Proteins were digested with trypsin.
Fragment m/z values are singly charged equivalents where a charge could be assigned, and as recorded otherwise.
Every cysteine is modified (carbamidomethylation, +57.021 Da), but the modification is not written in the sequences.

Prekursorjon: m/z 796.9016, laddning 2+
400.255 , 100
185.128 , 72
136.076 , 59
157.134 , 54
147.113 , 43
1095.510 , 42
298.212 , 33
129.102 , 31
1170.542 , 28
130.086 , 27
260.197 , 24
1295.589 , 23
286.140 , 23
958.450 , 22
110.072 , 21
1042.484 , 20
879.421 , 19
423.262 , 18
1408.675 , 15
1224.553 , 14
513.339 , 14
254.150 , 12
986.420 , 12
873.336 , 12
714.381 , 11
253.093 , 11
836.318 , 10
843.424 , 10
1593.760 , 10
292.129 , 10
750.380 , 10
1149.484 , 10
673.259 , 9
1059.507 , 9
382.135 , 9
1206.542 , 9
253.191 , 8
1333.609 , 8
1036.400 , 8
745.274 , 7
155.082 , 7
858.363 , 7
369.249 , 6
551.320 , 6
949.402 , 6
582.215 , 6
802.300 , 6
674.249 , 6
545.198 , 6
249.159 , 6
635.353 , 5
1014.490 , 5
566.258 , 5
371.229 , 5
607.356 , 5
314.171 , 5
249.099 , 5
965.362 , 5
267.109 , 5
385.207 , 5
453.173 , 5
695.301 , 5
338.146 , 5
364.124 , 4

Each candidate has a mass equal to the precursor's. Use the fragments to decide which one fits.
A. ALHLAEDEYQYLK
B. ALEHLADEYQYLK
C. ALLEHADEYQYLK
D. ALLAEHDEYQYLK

Option D.

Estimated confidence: high, 99%
Fragment matches: 110.072 is immonium H, 129.102 is y1-H2O, 130.086 is y1-NH3, 136.076 is immonium Y, 147.113 is y1, 157.134 is a2, 185.128 is b2, 249.099 is internal EH-H2O, 253.093 is internal HD, 260.197 is y2, 267.109 is internal EH, 292.129 is internal YQ, 298.212 is b3, 314.171 is internal LAE, 338.146 is internal AEH, 364.124 is internal EHD-H2O, 369.249 is b4, 382.135 is internal EHD, 423.262 is y3, 453.173 is internal AEHD, 545.198 is internal HDEY, 551.320 is y4, 607.356 is a6, 635.353 is b6, 714.381 is y5, 750.380 is b7, 843.424 is y6, 879.421 is b8, 958.450 is y7, 1014.490 is a9, 1042.484 is b9, 1095.510 is y8, 1170.542 is b10, 1206.542 is y9-H2O, 1224.553 is y9, 1295.589 is y10, 1333.609 is b11, 1408.675 is y11